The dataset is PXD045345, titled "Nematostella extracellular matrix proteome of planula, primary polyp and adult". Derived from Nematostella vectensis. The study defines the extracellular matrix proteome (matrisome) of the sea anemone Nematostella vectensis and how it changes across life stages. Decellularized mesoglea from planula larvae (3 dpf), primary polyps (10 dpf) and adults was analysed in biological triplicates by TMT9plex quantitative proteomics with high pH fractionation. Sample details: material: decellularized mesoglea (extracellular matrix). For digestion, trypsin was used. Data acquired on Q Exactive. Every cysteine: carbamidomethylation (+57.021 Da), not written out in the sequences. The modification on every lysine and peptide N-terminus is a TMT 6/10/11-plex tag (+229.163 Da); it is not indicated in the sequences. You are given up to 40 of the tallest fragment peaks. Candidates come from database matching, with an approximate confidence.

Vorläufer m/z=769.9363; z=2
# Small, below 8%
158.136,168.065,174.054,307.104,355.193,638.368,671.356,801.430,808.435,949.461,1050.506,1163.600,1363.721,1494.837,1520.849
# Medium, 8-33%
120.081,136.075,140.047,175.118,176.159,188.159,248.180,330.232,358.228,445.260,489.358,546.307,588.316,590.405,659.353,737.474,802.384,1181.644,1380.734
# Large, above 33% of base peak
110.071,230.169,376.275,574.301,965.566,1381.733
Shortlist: {"QSEPMFTLK": "firm, 99%"}
Modified residues: only the fixed ones | Monoisotopic mass: 1537.8580 Da | Error: +0.0 ppm | Explained intensity: 57% | From protein: Vang-like protein (NEMVEDRAFT_v1g113928, A7SD40) | Protein positions: 177-185 | Species: Nematostella vectensis | Measured neutral mass: 1537.858 Da
Ions assigned:
| m/z | ion |
|---|---|
| 120.081 | Imm-F |
| 230.169 | tag ion |
| 330.232 | a_1+ |
| 358.228 | b_1+ |
| 376.275 | y_1+ |
| 445.260 | b_2+ |
| 489.358 | y_2+ |
| 546.307 | a_3+ |
| 574.301 | b_3+ |
| 590.405 | y_3+ |
| 671.356 | b_4+ |
| 737.474 | y_4+ |
| 949.461 | b_6+ |
| 965.566 | y_6+ |
| 1050.506 | b_7+ |
| 1163.600 | b_8+ |
| 1181.644 | y_8+ |